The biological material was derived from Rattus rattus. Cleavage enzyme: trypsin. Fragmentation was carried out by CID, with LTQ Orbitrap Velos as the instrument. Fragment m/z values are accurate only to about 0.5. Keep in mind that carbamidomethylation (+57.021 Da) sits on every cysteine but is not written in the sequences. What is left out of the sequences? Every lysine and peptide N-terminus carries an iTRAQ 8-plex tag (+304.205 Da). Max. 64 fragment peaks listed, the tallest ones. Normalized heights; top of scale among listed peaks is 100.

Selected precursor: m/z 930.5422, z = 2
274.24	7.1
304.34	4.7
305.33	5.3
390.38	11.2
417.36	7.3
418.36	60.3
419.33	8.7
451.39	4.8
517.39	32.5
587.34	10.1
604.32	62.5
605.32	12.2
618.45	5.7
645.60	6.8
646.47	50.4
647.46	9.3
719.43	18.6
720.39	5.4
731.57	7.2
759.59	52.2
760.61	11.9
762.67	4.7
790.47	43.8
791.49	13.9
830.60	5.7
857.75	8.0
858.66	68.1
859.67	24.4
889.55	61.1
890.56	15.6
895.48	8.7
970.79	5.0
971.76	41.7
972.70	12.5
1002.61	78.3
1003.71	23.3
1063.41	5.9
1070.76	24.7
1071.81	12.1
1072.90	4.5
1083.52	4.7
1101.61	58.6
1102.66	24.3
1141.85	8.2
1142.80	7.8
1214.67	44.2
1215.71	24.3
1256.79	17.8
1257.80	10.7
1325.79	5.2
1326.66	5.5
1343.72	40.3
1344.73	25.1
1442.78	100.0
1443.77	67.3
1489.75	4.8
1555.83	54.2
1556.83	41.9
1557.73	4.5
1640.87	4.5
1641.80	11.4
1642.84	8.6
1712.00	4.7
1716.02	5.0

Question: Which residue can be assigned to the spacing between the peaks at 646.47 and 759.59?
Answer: Gap of 113.12 observed, consistent with residue mass 113.08 for leucine or isoleucine (L/I).

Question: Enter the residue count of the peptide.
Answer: Length: 14 residues.

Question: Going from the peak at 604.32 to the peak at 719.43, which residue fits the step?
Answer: The gap amounts to 115.11; the matching residue is aspartate (D) at residue mass 115.03.

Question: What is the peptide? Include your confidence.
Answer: IVELVIVADNSEVR
Probability: 0.99

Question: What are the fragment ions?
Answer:
1442.78,y13
1002.61,y9
858.66,b5
1443.77,y13 isotope
604.32,y5
889.55,y8
418.36,b1
1101.61,y10
759.59,b4
646.47,b3
1214.67,y11
790.47,y7
971.76,b6
1343.72,y12
517.39,b2
1344.73,y12 isotope
1070.76,b7
859.67,b5 isotope
1215.71,y11 isotope
1102.66,y10 isotope
1003.71,y9 isotope
719.43,y6
1256.79,b9
890.56,y8 isotope
791.49,y7 isotope
972.70,b6 isotope
605.32,y5 isotope
1071.81,b7 isotope
760.61,b4 isotope
390.38,a1
1257.80,b9 isotope
587.34,y5-NH3
647.46,b3 isotope
419.33,b1 isotope
1141.85,b8
731.57,a4
274.24,y2
830.60,a5
618.45,a3
1326.66,y12-NH3
720.39,y6 isotope
1325.79,y12-H2O
1083.52,y10-H2O

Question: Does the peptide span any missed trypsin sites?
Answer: Zero.

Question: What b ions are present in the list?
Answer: b1, b2, b3, b4, b5, b6, b7, b8 and b9.

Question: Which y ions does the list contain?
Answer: y2, y5, y6, y7, y8, y9, y10, y11, y12 and y13.